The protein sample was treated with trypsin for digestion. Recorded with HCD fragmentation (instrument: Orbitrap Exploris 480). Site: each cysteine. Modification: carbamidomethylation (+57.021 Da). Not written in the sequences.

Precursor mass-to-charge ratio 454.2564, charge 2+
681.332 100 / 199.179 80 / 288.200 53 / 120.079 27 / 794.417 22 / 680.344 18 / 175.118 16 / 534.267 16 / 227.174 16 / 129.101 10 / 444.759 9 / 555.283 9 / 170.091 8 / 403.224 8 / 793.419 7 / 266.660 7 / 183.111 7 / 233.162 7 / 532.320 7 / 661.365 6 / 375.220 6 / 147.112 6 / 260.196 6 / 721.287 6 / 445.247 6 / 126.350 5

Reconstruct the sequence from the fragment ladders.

With a charge of 2+, the precursor at m/z 454.2564 amounts to 906.498 Da as a neutral molecule.

y series read C-terminus first; origin at water plus a proton (19.018):
y1 175.118: +156.100 = R
y2 288.200: +113.082 = L/I
y3 403.224: +115.024 = D
y4 534.267: +131.043 = M
y5 681.332: +147.065 = F
y6 794.417: +113.085 = L/I
From the last y ion to the whole peptide (MH+): 113.09 = L/I

Sequence matched: IIFMDLR (theoretical mass 906.500 Da). Caveat: nothing in these steps tells L from I.

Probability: 99%
Labelled peaks: 681.33 y5, 199.18 a2, 288.20 y2, 120.08 imm(F), 794.42 y6, 175.12 y1, 534.27 y4, 227.17 b2, 403.22 y3, 445.25 precursor-H2O²⁺